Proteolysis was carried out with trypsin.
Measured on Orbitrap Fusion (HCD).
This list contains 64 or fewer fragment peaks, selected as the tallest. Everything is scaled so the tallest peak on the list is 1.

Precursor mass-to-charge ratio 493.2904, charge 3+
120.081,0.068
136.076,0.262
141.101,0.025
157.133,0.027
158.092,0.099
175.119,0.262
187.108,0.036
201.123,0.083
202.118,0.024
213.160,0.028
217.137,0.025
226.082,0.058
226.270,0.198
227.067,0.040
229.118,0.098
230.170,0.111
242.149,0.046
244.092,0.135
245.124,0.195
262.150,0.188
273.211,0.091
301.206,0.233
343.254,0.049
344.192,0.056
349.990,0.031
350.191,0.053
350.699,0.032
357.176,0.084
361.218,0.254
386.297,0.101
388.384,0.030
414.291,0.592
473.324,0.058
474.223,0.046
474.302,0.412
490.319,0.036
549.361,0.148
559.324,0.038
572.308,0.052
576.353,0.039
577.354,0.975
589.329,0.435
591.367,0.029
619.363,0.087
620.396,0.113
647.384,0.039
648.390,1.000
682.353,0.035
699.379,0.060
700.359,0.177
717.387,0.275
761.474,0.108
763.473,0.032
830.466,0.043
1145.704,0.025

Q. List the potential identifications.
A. (+229.16)-ALYALQDIVSR - 99%

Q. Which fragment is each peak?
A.
* 648.39 = b4
* 577.35 = b3
* 414.29 = b2
* 589.33 = y5
* 474.30 = y4
* 717.39 = y6
* 175.12 = y1
* 136.08 = Y immonium
* 361.22 = y3
* 301.21 = b1
* 245.12 = y2-NH3
* 262.15 = y2
* 700.36 = y6-NH3
* 549.36 = a3
* 244.09 = int. QD
* 620.40 = a4
* 230.17 = intact tag
* 761.47 = b5
* 386.30 = a2
* 158.09 = y1-NH3
* 229.12 = int. DI
* 273.21 = a1
* 357.18 = int. LQD
* 201.12 = int. DI-CO
* 699.38 = y6-H2O
* 344.19 = y3-NH3
* 350.19 = y6-H2O^2+
* 242.15 = int. LQ
* 830.47 = y7
* 187.11 = int. VS
* 213.16 = int. IV

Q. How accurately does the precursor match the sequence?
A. Using the theoretical m/z of 493.2907, one obtains an error of -0.6 ppm.

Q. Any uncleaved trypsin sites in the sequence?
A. No missed cleavages.

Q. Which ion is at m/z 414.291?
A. It is b2 at m/z 414.291: the first 2 residues (AL), charge 1+.

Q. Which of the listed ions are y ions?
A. y1, y2, y3, y4, y5, y6 and y7.